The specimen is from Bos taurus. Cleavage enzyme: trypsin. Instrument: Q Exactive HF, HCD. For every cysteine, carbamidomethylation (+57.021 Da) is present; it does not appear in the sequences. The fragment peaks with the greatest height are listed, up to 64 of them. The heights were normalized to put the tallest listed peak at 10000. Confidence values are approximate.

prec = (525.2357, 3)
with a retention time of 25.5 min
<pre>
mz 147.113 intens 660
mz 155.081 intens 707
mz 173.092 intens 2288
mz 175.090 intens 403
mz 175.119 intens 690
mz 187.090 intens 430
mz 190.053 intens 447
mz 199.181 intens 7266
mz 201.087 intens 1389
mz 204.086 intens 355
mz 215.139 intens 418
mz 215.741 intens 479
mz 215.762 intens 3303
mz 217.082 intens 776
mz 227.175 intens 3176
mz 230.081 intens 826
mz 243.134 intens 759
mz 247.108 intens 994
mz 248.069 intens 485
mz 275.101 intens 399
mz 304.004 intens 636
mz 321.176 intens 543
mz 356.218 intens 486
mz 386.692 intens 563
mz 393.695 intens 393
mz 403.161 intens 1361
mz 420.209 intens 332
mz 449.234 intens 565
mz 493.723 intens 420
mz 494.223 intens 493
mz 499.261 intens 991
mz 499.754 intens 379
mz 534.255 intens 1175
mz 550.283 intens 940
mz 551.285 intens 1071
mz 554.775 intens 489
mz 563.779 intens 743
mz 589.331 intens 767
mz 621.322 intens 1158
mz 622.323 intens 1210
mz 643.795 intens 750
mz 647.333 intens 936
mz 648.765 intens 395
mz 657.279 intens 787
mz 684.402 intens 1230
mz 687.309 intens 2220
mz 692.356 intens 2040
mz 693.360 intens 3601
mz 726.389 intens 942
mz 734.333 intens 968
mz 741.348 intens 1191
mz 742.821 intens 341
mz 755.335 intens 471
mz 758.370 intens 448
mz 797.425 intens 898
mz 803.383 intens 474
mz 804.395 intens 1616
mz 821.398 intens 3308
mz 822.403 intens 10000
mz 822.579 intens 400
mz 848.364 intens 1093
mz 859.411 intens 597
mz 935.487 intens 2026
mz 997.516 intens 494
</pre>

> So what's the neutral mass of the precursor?
In daltons, 1572.685, from (m/z − 1.00728) × 3.

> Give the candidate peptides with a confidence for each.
{"AESCEAEAHAETLR": "99%"}

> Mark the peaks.
a2 (173.092), y1 (175.119), b2 (201.087), y9++ (499.261), y10-H2O++ (554.775), y10++ (563.779), y5 (589.331), y11++ (643.795), y12++ (687.309), y6 (726.389), y13-H2O++ (742.821), y7 (797.425), y9 (997.516)
Apparently also in the isolation window: LLEAATQSSK (2+), giving y1 (147.113), b2 (227.175), y3 (321.176), b3 (356.218), y4 (449.234), y5 (550.283), y6 (621.322), y7 (692.356), y8 (821.398)